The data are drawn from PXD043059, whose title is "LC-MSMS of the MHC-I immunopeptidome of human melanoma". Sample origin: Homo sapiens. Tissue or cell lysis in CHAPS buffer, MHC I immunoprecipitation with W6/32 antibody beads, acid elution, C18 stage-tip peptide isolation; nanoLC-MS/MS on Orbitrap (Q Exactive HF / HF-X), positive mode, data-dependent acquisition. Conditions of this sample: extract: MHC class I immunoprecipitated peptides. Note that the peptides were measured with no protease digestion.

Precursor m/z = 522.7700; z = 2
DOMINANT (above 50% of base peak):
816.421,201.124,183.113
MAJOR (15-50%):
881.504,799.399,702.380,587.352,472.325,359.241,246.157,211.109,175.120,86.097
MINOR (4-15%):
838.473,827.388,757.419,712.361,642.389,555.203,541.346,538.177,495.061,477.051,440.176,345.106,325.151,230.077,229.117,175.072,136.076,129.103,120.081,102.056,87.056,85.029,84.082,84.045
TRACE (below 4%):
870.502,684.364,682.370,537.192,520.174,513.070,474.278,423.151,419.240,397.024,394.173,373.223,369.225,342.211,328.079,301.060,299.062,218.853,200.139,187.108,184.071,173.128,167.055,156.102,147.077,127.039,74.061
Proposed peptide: EVNDDILAR
Match confidence: 99%
Modified residues: none; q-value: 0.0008; Organism: Homo sapiens; Observed mass: 1043.525 Da; Order not fixed by the main ion series: E1-V2
Peak annotations: [(175.120, "y1"), (246.157, "y2"), (359.241, "y3"), (472.325, "y4"), (587.352, "y5"), (702.380, "y6"), (816.421, "y7"), (229.117, "b2"), (342.211, "y3-NH3"), (684.364, "y6-H2O"), (799.399, "y7-NH3"), (211.109, "b2-H2O"), (325.151, "b3-H2O"), (440.176, "b4-H2O"), (555.203, "b5-H2O"), (102.056, "a1"), (201.124, "a2"), (230.077, "int ND"), (345.106, "int NDD"), (84.045, "imm E-H2O"), (86.097, "imm L/I"), (87.056, "imm N")]